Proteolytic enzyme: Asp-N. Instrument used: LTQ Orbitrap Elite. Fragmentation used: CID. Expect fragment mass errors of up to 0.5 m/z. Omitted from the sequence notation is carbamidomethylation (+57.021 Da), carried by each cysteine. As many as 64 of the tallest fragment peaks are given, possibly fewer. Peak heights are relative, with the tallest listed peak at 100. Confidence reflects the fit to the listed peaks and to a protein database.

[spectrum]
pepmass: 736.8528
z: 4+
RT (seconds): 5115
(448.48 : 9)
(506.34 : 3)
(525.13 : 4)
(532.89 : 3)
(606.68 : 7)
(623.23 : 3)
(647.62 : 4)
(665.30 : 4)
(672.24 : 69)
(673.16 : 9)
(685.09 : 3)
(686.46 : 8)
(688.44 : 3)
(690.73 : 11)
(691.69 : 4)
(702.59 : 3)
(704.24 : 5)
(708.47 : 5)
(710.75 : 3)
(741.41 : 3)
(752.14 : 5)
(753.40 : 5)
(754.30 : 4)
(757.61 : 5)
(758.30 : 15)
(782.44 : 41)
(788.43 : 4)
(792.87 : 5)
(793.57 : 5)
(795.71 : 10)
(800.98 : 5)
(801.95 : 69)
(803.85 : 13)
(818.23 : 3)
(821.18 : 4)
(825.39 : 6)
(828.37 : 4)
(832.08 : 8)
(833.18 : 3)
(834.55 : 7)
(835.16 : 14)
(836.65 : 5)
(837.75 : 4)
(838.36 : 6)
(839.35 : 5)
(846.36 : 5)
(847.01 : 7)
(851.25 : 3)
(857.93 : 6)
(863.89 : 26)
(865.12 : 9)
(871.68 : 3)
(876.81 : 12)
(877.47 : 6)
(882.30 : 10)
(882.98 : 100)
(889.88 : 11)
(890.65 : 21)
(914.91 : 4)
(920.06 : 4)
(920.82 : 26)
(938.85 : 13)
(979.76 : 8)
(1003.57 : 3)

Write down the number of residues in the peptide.
Its length is 27 residues.

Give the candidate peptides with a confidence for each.
DALGSVMSNKYSEGYPGARYYGGNKFI
How sure: 99%

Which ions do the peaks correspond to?
y12^2: 672.24
y18^3: 690.73
b15^2: 801.95
y16^2: 889.88
b10: 1003.57